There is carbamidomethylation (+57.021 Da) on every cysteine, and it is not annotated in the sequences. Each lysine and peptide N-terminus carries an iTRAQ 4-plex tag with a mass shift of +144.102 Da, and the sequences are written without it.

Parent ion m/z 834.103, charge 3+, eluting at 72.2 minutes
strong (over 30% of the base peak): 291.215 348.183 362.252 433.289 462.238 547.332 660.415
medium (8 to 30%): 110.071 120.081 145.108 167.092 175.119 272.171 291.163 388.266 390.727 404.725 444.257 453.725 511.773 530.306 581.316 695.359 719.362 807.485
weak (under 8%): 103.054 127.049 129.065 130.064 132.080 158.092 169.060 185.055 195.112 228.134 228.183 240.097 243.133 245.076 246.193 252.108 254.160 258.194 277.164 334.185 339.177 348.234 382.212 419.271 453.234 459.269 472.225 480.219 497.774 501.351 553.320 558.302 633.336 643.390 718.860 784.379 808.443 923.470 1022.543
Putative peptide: LGEHNIDVLEGN(deam)EQFINAAK [fair, 80%]
Measured neutral mass: 2499.287 Da
Explained peaks: 110.07 [immonium H] | 120.08 [immonium F] | 145.11 [cleaved tag] | 228.13 [internal NI] | 243.13 [internal LE] | 245.08 [internal N(deam)E] | 252.11 [internal HN] | 258.19 [b1] | 291.16 [b4^2] | 291.22 [y1] | 339.18 [b5-H2O^2] | 348.18 [b5^2] | 362.25 [y2] | 404.73 [b6^2] | 433.29 [y3] | 444.26 [b3] | 453.23 [b7-H2O^2] | 453.73 [b7-NH3^2] | 462.24 [b7^2] | 480.22 [internal HNID] | 511.77 [b8^2] | 530.31 [y4-NH3] | 547.33 [y4] | 553.32 [a4] | 581.32 [b4] | 643.39 [y5-NH3] | 660.42 [y5] | 695.36 [b5] | 718.86 [b12^2] | 807.49 [y6] | 808.44 [b6] | 923.47 [b7] | 1022.54 [b8]

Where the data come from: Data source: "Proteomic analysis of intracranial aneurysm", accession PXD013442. Derived from Homo sapiens. Sample conditions: material: brain vessel tissue; groups in itraq mix: control and three intracranial aneurysm subgroups (pooled). enzyme=trypsin. Spectra were recorded on LTQ Orbitrap using HCD fragmentation.